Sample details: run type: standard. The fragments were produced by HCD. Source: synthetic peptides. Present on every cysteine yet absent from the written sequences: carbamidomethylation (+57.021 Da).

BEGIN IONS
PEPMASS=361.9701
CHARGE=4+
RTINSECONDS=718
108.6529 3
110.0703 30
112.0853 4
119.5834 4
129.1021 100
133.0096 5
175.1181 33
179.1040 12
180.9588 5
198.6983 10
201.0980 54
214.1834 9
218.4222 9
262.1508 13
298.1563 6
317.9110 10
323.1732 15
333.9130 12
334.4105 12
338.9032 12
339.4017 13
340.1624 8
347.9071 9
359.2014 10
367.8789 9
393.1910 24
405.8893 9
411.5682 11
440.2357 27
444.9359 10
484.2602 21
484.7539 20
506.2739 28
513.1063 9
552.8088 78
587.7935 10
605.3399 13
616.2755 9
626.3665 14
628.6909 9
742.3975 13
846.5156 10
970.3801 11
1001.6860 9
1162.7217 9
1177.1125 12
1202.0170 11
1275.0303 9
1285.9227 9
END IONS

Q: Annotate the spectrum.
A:
| m/z | ion |
|---|---|
| 175.1181 | y1 +R |
| 262.1508 | y2 +S |
| 393.1910 | y3 +M |
| 506.2739 | y4 +L |
| 605.3399 | y5 +V |
| 742.3975 | y6 +H |
| 440.2357 | y7^2 +H |
| 552.8088 | y9^2 +PK |
| 411.5682 | y10^3 +K |
| 110.0703 | imm H |
| 112.0853 | imm R-NH3 |

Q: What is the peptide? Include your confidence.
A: IVKPKHHVLMSR (firm)

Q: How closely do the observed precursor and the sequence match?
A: With a calculated m/z of 361.9697, the error comes to +1.1 ppm.

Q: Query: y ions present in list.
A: y1, y2, y3, y4, y5, y6, y7, y9 and y10.

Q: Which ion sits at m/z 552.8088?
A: At m/z 552.8088 the ion is y9^2, which denotes the last 9 residues (PKHHVLMSR), charge 2+.